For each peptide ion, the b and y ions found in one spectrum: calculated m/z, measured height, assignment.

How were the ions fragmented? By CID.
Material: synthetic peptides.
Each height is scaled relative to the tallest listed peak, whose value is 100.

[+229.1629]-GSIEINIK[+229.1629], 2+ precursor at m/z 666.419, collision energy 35
{"mz": 287.192, "int": 11.00} b_1;
{"mz": 374.224, "int": 25.00} b_2;
{"mz": 376.276, "int": 79.98} y_1;
{"mz": 479.810, "int": 2.00} y_6^2+;
{"mz": 487.308, "int": 26.00} b_3;
{"mz": 489.360, "int": 34.01} y_2;
{"mz": 523.326, "int": 2.00} y_7^2+;
{"mz": 603.403, "int": 62.99} y_3;
{"mz": 616.350, "int": 100.00} b_4;
{"mz": 716.487, "int": 64.99} y_4;
{"mz": 729.434, "int": 36.01} b_5;
{"mz": 843.477, "int": 56.01} b_6;
{"mz": 845.529, "int": 45.00} y_5;
{"mz": 956.561, "int": 43.99} b_7;
{"mz": 958.613, "int": 18.01} y_6;
{"mz": 1045.646, "int": 15.00} y_7

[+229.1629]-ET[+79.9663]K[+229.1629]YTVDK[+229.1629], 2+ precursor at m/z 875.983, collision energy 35
{"mz": 359.213, "int": 10.00} b_1;
{"mz": 376.276, "int": 100.00} y_1;
{"mz": 427.745, "int": 5.00} y_5^2+;
{"mz": 491.303, "int": 12.00} y_2;
{"mz": 540.227, "int": 12.00} b_2;
{"mz": 581.302, "int": 1.00} b_5^2+;
{"mz": 590.371, "int": 10.00} y_3;
{"mz": 606.374, "int": 30.00} y_6^2+;
{"mz": 630.836, "int": 4.00} b_6^2+;
{"mz": 688.349, "int": 79.00} b_7^2+;
{"mz": 691.419, "int": 16.00} y_4;
{"mz": 696.881, "int": 7.00} y_7^2+;
{"mz": 854.482, "int": 28.00} y_5;
{"mz": 897.485, "int": 4.00} b_3;
{"mz": 1060.548, "int": 10.00} b_4;
{"mz": 1161.596, "int": 1.00} b_5;
{"mz": 1211.740, "int": 68.99} y_6;
{"mz": 1260.664, "int": 6.00} b_6;
{"mz": 1375.691, "int": 68.02} b_7;
{"mz": 1392.754, "int": 4.00} y_7

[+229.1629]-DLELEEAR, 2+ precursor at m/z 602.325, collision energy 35
{"mz": 175.119, "int": 4.00} y_1;
{"mz": 246.156, "int": 60.99} y_2;
{"mz": 345.197, "int": 21.00} b_1;
{"mz": 375.199, "int": 18.01} y_3;
{"mz": 430.230, "int": 2.00} y_7^2+;
{"mz": 458.281, "int": 7.00} b_2;
{"mz": 504.241, "int": 3.00} y_4;
{"mz": 587.324, "int": 36.01} b_3;
{"mz": 617.325, "int": 24.00} y_5;
{"mz": 700.408, "int": 22.00} b_4;
{"mz": 746.368, "int": 6.00} y_6;
{"mz": 829.450, "int": 50.98} b_5;
{"mz": 859.452, "int": 21.00} y_7;
{"mz": 958.493, "int": 100.00} b_6;
{"mz": 1029.530, "int": 15.00} b_7

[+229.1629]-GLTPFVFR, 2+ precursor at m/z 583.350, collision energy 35
{"mz": 175.119, "int": 16.00} y_1;
{"mz": 287.192, "int": 18.01} b_1;
{"mz": 322.187, "int": 8.00} y_2;
{"mz": 400.276, "int": 22.00} b_2;
{"mz": 421.256, "int": 6.00} y_3;
{"mz": 440.258, "int": 2.00} y_7^2+;
{"mz": 501.323, "int": 66.02} b_3;
{"mz": 568.324, "int": 16.00} y_4;
{"mz": 598.376, "int": 1.00} b_4;
{"mz": 665.377, "int": 39.99} y_5;
{"mz": 745.445, "int": 81.98} b_5;
{"mz": 766.425, "int": 30.00} y_6;
{"mz": 844.513, "int": 100.00} b_6;
{"mz": 879.509, "int": 14.00} y_7;
{"mz": 991.581, "int": 52.98} b_7

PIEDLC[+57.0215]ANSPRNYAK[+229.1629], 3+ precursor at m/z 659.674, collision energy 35
{"mz": 211.144, "int": 4.00} b_2;
{"mz": 340.187, "int": 4.00} b_3;
{"mz": 376.276, "int": 8.00} y_1;
{"mz": 447.313, "int": 4.00} y_2;
{"mz": 455.214, "int": 8.00} b_4;
{"mz": 489.290, "int": 11.00} y_6^2+;
{"mz": 532.806, "int": 16.00} y_7^2+;
{"mz": 568.298, "int": 9.00} b_5;
{"mz": 589.828, "int": 12.00} y_8^2+;
{"mz": 610.376, "int": 6.00} y_3;
{"mz": 625.346, "int": 24.00} y_9^2+;
{"mz": 627.301, "int": 16.00} b_11^2+;
{"mz": 684.322, "int": 2.00} b_12^2+;
{"mz": 705.362, "int": 43.99} y_10^2+;
{"mz": 724.419, "int": 4.00} y_4;
{"mz": 728.328, "int": 4.00} b_6;
{"mz": 761.904, "int": 23.00} y_11^2+;
{"mz": 765.854, "int": 5.00} b_13^2+;
{"mz": 799.365, "int": 3.00} b_7;
{"mz": 801.372, "int": 5.00} b_14^2+;
{"mz": 819.417, "int": 33.01} y_12^2+;
{"mz": 883.938, "int": 100.00} y_13^2+;
{"mz": 913.408, "int": 5.00} b_8;
{"mz": 940.480, "int": 10.00} y_14^2+;
{"mz": 1000.440, "int": 1.00} b_9

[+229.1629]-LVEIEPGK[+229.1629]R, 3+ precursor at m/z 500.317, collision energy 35
{"mz": 343.729, "int": 100.00} y_4^2+;
{"mz": 442.323, "int": 2.00} b_2;
{"mz": 464.793, "int": 22.00} y_6^2+;
{"mz": 529.314, "int": 3.00} y_7^2+;
{"mz": 571.365, "int": 11.00} b_3;
{"mz": 578.848, "int": 3.00} y_8^2+;
{"mz": 662.916, "int": 4.00} b_8^2+;
{"mz": 684.449, "int": 4.00} b_4;
{"mz": 686.451, "int": 1.00} y_4;
{"mz": 813.492, "int": 26.00} b_5;
{"mz": 815.494, "int": 1.00} y_5

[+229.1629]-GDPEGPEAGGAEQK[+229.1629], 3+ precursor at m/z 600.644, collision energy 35
{"mz": 188.642, "int": 2.78} y_1^2+;
{"mz": 252.671, "int": 5.56} y_2^2+;
{"mz": 287.192, "int": 16.66} b_1;
{"mz": 317.192, "int": 11.11} y_3^2+;
{"mz": 352.711, "int": 5.56} y_4^2+;
{"mz": 376.276, "int": 88.88} y_1;
{"mz": 381.221, "int": 13.88} y_5^2+;
{"mz": 402.219, "int": 100.00} b_2;
{"mz": 409.732, "int": 16.66} y_6^2+;
{"mz": 445.251, "int": 13.88} y_7^2+;
{"mz": 499.271, "int": 25.00} b_3;
{"mz": 504.334, "int": 72.20} y_2;
{"mz": 509.772, "int": 2.78} y_8^2+;
{"mz": 558.298, "int": 27.76} y_9^2+;
{"mz": 586.809, "int": 74.98} y_10^2+;
{"mz": 628.314, "int": 33.32} b_4;
{"mz": 633.377, "int": 69.42} y_3;
{"mz": 651.330, "int": 5.56} y_11^2+;
{"mz": 685.335, "int": 30.54} b_5;
{"mz": 699.857, "int": 13.88} y_12^2+;
{"mz": 704.414, "int": 13.88} y_4;
{"mz": 757.370, "int": 5.56} y_13^2+;
{"mz": 761.435, "int": 22.22} y_5;
{"mz": 818.457, "int": 19.44} y_6;
{"mz": 889.494, "int": 8.33} y_7;
{"mz": 911.431, "int": 11.11} b_7;
{"mz": 982.468, "int": 22.22} b_8;
{"mz": 1039.489, "int": 13.88} b_9;
{"mz": 1096.511, "int": 8.33} b_10;
{"mz": 1167.548, "int": 5.56} b_11

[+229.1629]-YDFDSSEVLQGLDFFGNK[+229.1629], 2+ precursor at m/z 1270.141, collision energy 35
{"mz": 376.276, "int": 6.67} y_1;
{"mz": 393.234, "int": 3.33} b_1;
{"mz": 490.319, "int": 3.33} y_2;
{"mz": 508.260, "int": 36.67} b_2;
{"mz": 547.340, "int": 16.66} y_3;
{"mz": 655.329, "int": 10.00} b_3;
{"mz": 694.409, "int": 13.33} y_4;
{"mz": 770.356, "int": 100.00} b_4;
{"mz": 798.435, "int": 6.67} y_12^2+;
{"mz": 841.477, "int": 93.31} y_5;
{"mz": 841.951, "int": 26.66} y_13^2+;
{"mz": 857.388, "int": 10.00} b_5;
{"mz": 944.420, "int": 13.33} b_6;
{"mz": 956.504, "int": 33.33} y_6;
{"mz": 1069.588, "int": 13.33} y_7;
{"mz": 1073.463, "int": 63.33} b_7;
{"mz": 1074.028, "int": 20.00} y_17^2+;
{"mz": 1126.609, "int": 66.65} y_8;
{"mz": 1172.531, "int": 73.34} b_8;
{"mz": 1254.668, "int": 10.00} y_9;
{"mz": 1285.615, "int": 20.00} b_9;
{"mz": 1367.752, "int": 46.66} y_10;
{"mz": 1413.674, "int": 36.67} b_10;
{"mz": 1466.820, "int": 20.00} y_11;
{"mz": 1470.695, "int": 6.67} b_11;
{"mz": 1583.779, "int": 13.33} b_12;
{"mz": 1595.863, "int": 6.67} y_12;
{"mz": 1682.895, "int": 6.67} y_13;
{"mz": 1698.806, "int": 56.69} b_13;
{"mz": 1769.927, "int": 50.00} y_14;
{"mz": 1845.874, "int": 6.67} b_14;
{"mz": 1884.954, "int": 6.67} y_15;
{"mz": 1992.943, "int": 6.67} b_15

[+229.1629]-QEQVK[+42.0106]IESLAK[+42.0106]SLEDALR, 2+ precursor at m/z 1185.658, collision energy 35
{"mz": 359.240, "int": 28.00} y_3;
{"mz": 487.271, "int": 24.00} b_2;
{"mz": 615.330, "int": 24.00} b_3;
{"mz": 687.367, "int": 21.00} y_12^2+;
{"mz": 714.398, "int": 64.01} b_4;
{"mz": 803.426, "int": 13.00} y_7;
{"mz": 878.496, "int": 11.00} y_15^2+;
{"mz": 884.504, "int": 29.00} b_5;
{"mz": 973.531, "int": 31.01} y_8;
{"mz": 997.588, "int": 100.00} b_6;
{"mz": 1044.568, "int": 58.98} y_9;
{"mz": 1126.631, "int": 33.01} b_7;
{"mz": 1157.652, "int": 32.01} y_10;
{"mz": 1244.684, "int": 89.99} y_11;
{"mz": 1326.747, "int": 8.00} b_9;
{"mz": 1373.727, "int": 91.02} y_12;
{"mz": 1397.784, "int": 34.01} b_10;
{"mz": 1486.811, "int": 39.99} y_13;
{"mz": 1567.889, "int": 24.00} b_11;
{"mz": 1656.917, "int": 68.02} y_14;
{"mz": 1755.985, "int": 20.00} y_15;
{"mz": 1884.044, "int": 9.00} y_16

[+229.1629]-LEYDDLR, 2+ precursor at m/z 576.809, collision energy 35
{"mz": 175.119, "int": 3.00} y_1;
{"mz": 288.203, "int": 68.99} y_2;
{"mz": 343.254, "int": 1.00} b_1;
{"mz": 403.230, "int": 7.00} y_3;
{"mz": 472.297, "int": 4.00} b_2;
{"mz": 635.360, "int": 1.00} b_3;
{"mz": 681.320, "int": 2.00} y_5;
{"mz": 750.387, "int": 14.00} b_4;
{"mz": 810.363, "int": 2.00} y_6;
{"mz": 865.414, "int": 100.00} b_5;
{"mz": 978.498, "int": 3.00} b_6